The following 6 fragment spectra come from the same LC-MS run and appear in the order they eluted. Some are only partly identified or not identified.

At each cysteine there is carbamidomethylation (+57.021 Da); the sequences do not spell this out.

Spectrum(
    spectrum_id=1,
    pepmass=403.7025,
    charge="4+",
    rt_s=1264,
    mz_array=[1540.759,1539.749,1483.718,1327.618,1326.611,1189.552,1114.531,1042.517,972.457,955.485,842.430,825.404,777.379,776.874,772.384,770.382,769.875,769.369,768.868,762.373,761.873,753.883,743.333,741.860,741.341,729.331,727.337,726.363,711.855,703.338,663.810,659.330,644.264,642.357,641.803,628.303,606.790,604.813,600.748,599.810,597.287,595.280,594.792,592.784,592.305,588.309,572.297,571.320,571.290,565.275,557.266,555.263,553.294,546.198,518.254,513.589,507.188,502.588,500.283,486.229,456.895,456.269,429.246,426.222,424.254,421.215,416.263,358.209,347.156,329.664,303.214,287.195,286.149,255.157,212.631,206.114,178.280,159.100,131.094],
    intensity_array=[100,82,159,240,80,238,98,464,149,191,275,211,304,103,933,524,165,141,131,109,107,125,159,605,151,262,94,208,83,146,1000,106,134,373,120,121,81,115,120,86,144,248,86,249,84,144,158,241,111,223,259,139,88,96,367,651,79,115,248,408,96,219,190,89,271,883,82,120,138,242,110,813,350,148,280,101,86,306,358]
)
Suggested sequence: GSVPAAAAESPSM(+15.99)HRK - 99%
Theoretical neutral mass: 1610.7835 Da
Peak assignments: y2 +RK at 303.21, z1 +K at 131.09, z2 +R at 287.20, z3 +H at 424.25, z3 2+ at 212.63, z4 +M(+15.99) at 571.29, z4 2+ at 286.15, z5 2+ +S at 329.66, z8 2+ +ESP at 486.23, z10 2+ +AA at 557.27, z11 2+ +A at 592.78, z12 2+ +A at 628.30, z14 2+ +VP at 726.36, z15 2+ +S at 769.88, z15 3+ at 513.59, c4 at 358.21, c5 +A at 429.25, c6 +A at 500.28, c7 +A at 571.32, c8 +A at 642.36, c11 +ESP at 955.49, c12 +S at 1042.52, c13 +M(+15.99) at 1189.55, c14 +H at 1326.61, c14 2+ at 663.81, c15 2+ +R at 741.86, z4+H at 572.30, z5+H at 659.33, z8+H at 972.46, z10+H at 1114.53

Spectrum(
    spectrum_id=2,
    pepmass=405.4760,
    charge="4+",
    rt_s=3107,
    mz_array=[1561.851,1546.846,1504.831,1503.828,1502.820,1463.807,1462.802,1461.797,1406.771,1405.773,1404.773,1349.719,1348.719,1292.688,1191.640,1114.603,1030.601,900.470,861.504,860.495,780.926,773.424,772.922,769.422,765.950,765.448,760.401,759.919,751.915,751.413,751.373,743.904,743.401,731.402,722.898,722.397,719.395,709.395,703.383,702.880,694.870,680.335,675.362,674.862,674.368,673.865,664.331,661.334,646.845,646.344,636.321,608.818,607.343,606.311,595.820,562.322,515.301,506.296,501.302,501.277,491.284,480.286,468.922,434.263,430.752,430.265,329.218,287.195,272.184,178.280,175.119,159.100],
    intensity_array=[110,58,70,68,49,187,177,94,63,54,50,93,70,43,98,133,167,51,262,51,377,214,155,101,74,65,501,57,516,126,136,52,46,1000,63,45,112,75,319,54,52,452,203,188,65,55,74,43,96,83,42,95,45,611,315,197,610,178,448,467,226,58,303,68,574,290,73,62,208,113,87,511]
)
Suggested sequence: TIPTACVRPTHPLR - 99%
Theoretical neutral mass: 1617.8773 Da
Peak assignments: y1 +R at 175.12, z1 +R at 159.10, z2 +L at 272.18, z4 +HP at 506.30, z5 +T at 607.34, z7 +RP at 860.50, z7 2+ at 430.75, z8 2+ +V at 480.29, z10 2+ +AC at 595.82, z11 2+ +T at 646.34, z12 2+ +P at 694.87, z13 2+ +I at 751.41, z13 3+ at 501.28, c3 +TIP at 329.22, c4 +T at 430.27, c5 +A at 501.30, c6 +C at 661.33, c7 +V at 760.40, c10 +RPT at 1114.60, c12 +HP at 1348.72, c12 2+ at 674.86, c13 +L at 1461.80, c13 2+ at 731.40, z7+H at 861.50, z10+H at 1191.64, z11+H at 1292.69, z13+H at 1502.82, z11 2+ isotope at 646.85, c12 2+ isotope at 675.36, c12 isotope at 1349.72, z13+H isotope at 1503.83, z13+H 2nd isotope at 1504.83

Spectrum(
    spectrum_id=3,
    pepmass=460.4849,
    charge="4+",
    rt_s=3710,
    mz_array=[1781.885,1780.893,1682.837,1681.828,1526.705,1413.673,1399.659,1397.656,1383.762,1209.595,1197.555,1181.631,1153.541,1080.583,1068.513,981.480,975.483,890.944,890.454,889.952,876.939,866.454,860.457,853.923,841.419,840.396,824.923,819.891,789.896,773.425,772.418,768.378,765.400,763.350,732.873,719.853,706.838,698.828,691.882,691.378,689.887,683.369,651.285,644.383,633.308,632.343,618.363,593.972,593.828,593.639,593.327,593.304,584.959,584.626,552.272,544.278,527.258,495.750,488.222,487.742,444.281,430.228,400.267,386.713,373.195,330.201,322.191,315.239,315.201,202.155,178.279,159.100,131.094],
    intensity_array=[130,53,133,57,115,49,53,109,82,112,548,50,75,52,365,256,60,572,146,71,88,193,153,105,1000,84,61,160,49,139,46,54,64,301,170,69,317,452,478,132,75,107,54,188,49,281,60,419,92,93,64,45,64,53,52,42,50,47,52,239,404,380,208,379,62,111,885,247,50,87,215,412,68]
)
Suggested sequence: ALLEMGHPDSEQISRR - 99%
Theoretical neutral mass: 1837.9105 Da
Peak assignments: z1 +R at 159.10, z2 +R at 315.20, z5 2+ +QIS at 322.19, z6 +E at 772.42, z6 2+ at 386.71, z7 2+ +S at 430.23, z8 2+ +D at 487.74, z11 2+ +GHP at 633.31, z12 2+ +M at 698.83, z13 2+ +E at 763.35, z14 2+ +L at 819.89, z15 3+ +L at 584.63, c2 +AL at 202.16, c3 +L at 315.24, c4 +E at 444.28, c6 +MG at 632.34, c8 +HP at 866.45, c9 +D at 981.48, c10 +S at 1068.51, c11 +E at 1197.56, c13 2+ +QI at 719.85, c15 +SR at 1681.83, c15 2+ at 841.42, z5+H at 644.38, z6+H at 773.43, z7+H at 860.46, z8+H at 975.48, z10+H at 1209.60, z12+H at 1397.66, z13+H at 1526.71, z15 3+ isotope at 584.96

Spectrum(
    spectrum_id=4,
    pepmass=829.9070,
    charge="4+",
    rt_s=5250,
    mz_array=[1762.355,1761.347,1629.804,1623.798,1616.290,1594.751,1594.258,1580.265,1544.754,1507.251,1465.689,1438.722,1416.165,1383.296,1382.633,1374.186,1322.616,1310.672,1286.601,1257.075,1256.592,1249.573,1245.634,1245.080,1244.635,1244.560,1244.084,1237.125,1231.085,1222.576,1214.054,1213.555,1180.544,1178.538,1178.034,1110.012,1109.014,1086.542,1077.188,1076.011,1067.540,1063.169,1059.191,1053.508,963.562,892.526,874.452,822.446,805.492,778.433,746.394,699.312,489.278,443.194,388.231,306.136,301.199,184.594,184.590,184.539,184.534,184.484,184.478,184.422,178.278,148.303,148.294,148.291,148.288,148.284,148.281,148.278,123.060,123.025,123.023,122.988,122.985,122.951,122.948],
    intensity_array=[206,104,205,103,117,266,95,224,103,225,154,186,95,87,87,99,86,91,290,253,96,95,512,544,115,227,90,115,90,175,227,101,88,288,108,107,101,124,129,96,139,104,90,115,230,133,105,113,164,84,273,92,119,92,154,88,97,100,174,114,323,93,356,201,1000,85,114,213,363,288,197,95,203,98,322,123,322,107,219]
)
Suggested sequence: AAAGPLPPISADTRDQFGSSHSLPEVQQHM(+15.99)R - 90%
Theoretical neutral mass: 3315.6055 Da
Peak assignments: z2 +M(+15.99)R at 306.14, z3 +H at 443.19, z5 +QQ at 699.31, z20 2+ at 1178.03, z21 2+ +A at 1213.56, z22 2+ +S at 1257.08, z29 3+ at 1053.51, z30 3+ +A at 1077.19, c9 at 805.49, c10 +S at 892.53, c11 +A at 963.56, c27 2+ at 1374.19, c30 2+ +QHM(+15.99) at 1580.27, z20 2+ isotope at 1178.54, z21 2+ isotope at 1214.05

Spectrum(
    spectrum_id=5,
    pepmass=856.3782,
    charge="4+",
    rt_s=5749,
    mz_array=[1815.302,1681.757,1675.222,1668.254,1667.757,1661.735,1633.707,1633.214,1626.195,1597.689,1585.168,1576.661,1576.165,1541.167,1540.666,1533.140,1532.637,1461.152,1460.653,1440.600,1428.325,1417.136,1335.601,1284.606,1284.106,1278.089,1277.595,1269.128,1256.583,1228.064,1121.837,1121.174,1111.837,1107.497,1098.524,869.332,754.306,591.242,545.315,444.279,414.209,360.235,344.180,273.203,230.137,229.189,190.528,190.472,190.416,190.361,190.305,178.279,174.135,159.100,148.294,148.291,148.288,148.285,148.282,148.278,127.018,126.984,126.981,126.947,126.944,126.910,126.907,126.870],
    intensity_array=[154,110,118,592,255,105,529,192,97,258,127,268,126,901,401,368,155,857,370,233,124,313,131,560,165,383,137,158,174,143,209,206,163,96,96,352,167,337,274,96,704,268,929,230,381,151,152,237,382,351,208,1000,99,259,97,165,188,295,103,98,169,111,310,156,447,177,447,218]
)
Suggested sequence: RVSQGHNGDLYFSNVMLQDM(+15.99)QTDYSCNAR - 55%; RVSQGHNGDLYFSNVM(+15.99)LQDMQTDYSCNAR - 30%
The fragments leave the site open.
Peak assignments (best match): z1 +R at 159.10, z2 +A at 230.14, z3 +N at 344.18, z5 +SC at 591.24, z6 +Y at 754.31, z7 +D at 869.33, z26 2+ at 1532.64, z27 2+ +S at 1576.17, c1 +R at 174.14, c2 +V at 273.20, c3 +S at 360.24, c5 +QG at 545.32, c22 2+ at 1278.09, c23 2+ +D at 1335.60, c24 2+ +Y at 1417.14, c25 2+ +S at 1460.65, c26 2+ +C at 1540.67, c27 2+ +N at 1597.69, c28 2+ +A at 1633.21, c25 2+ isotope at 1461.15, z26 2+ isotope at 1533.14, c26 2+ isotope at 1541.17, z27 2+ isotope at 1576.66, c28 2+ isotope at 1633.71

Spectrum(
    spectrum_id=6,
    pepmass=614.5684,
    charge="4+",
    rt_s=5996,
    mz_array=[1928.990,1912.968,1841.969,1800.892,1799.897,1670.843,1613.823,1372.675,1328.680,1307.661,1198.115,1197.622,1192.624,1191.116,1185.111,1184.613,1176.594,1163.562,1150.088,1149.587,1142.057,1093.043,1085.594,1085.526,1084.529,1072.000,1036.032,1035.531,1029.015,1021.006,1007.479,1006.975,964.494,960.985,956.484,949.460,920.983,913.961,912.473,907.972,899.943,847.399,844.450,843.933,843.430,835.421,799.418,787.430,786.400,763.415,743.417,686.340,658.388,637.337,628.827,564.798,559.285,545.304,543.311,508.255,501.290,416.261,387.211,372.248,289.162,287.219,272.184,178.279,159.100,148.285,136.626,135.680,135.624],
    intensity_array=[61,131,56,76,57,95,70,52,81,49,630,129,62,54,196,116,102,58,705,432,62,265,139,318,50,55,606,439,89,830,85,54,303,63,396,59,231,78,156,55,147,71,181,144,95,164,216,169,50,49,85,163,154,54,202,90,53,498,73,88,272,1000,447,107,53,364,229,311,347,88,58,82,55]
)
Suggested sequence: RIEELEGQLDQLTQENRDLR - 99%
Theoretical neutral mass: 2454.2463 Da
Peak assignments: z1 +R at 159.10, z2 +L at 272.18, z3 +D at 387.21, z4 +R at 543.31, z6 +EN at 786.40, z8 2+ +TQ at 508.26, z9 2+ +L at 564.80, z10 2+ +Q at 628.83, z11 2+ +D at 686.34, z14 2+ +GQL at 835.42, z15 2+ +E at 899.94, z16 2+ +L at 956.48, z17 2+ +E at 1021.01, z18 2+ +E at 1085.53, c2 +RI at 287.22, c3 +E at 416.26, c4 +E at 545.30, c5 +L at 658.39, c6 +E at 787.43, c7 +G at 844.45, c9 +QL at 1085.59, c11 +DQ at 1328.68, c15 at 1799.90, c17 2+ +NR at 1035.53, c18 2+ +D at 1093.04, c19 2+ +L at 1149.59, z11+H at 1372.68, z13+H at 1613.82, z14+H at 1670.84, z16+H at 1912.97, c17 2+ isotope at 1036.03, c19 2+ isotope at 1150.09, c15 isotope at 1800.89

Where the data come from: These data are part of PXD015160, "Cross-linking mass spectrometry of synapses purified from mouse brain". Derived from Mus musculus. Recorded for this sample: material: hippocampal synaptosomes; treatment: DSSO cross-linking. Protease: trypsin. Note that the data were acquired on LTQ Orbitrap with ETD fragmentation.